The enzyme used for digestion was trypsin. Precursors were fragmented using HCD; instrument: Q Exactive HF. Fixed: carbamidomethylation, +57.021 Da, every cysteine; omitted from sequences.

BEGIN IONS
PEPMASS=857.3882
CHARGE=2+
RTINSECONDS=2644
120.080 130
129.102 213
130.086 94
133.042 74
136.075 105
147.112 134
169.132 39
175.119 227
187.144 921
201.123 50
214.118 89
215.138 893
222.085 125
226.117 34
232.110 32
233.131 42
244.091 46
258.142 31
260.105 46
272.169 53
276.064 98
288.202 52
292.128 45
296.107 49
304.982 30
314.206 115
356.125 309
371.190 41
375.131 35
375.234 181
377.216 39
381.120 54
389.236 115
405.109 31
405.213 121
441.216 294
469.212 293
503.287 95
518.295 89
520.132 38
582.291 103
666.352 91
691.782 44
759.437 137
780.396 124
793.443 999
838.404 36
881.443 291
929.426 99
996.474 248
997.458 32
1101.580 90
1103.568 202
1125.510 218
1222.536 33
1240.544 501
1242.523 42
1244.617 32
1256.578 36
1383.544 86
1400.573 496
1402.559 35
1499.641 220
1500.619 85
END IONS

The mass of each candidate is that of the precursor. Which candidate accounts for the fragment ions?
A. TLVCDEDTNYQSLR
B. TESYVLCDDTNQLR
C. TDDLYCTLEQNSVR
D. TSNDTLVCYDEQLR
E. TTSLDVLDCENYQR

A
Matching the b and y ions to the spectrum gives 14 for A, 2 for B, 1 for C, 2 for D and 1 for E.

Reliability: 0.99
Explained peaks: 133.042: imm. C(cam), 136.075: imm. Y, 175.119: y1, 187.144: a2, 201.123: SL internal, 215.138: b2, 232.110: VC-28 internal, 260.105: VC internal, 276.064: CD internal, 288.202: y2, 292.128: YQ internal, 314.206: b3, 375.131: VCD internal, 375.234: y3, 405.109: CDE internal, 503.287: y4, 520.132: CDED internal, 666.352: y5, 691.782: y11-18^2, 780.396: y6, 881.443: y7, 996.474: y8, 1125.510: y9, 1222.536: y10-18, 1240.544: y10, 1383.544: y11-17, 1400.573: y11, 1499.641: y12